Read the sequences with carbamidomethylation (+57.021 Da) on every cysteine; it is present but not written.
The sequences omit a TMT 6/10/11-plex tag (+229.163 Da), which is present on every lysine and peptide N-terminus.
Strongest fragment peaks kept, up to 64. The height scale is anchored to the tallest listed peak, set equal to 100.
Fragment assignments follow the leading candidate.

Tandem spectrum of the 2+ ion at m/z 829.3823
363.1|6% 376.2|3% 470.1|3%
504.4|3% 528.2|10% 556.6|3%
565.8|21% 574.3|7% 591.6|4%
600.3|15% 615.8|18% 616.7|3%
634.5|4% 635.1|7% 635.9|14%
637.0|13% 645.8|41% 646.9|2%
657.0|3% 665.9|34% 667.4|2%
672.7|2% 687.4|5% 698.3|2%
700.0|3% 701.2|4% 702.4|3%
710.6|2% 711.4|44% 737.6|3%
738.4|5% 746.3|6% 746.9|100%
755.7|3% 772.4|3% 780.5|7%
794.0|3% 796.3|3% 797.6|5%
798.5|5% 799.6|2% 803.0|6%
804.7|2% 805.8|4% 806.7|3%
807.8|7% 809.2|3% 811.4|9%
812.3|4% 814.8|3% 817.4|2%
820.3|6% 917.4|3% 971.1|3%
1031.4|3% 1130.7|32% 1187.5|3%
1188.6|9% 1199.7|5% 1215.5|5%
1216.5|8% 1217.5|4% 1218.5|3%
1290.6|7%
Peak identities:
* 528.2 = y4
* 574.3 = b3 +ICA
* 687.4 = b4 +L
* 917.4 = b6 +DD
* 1130.7 = b8 +NV
* 1290.6 = b9 +C
Peptide: ICALDDNVCMAF
Conf.: probable
Calculated mass: 1656.7513 Da
Mass error: -0.7 ppm
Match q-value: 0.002
Precursor neutral mass: 1656.750 Da

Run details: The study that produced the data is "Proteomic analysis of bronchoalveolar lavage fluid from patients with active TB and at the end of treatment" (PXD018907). The biological source of the sample is Homo sapiens. The sample: material: bronchoalveolar lavage fluid supernatant; mixed groups: active TB pretreatment and end of treatment in one TMT set; extract: albumin and IgG depleted, C18 StageTip fractionated peptides; fraction: fraction 3. The protease used was trypsin. Recorded with CID fragmentation (instrument: Orbitrap Fusion Lumos). Low-resolution MS/MS; allow 0.5 m/z on fragment masses.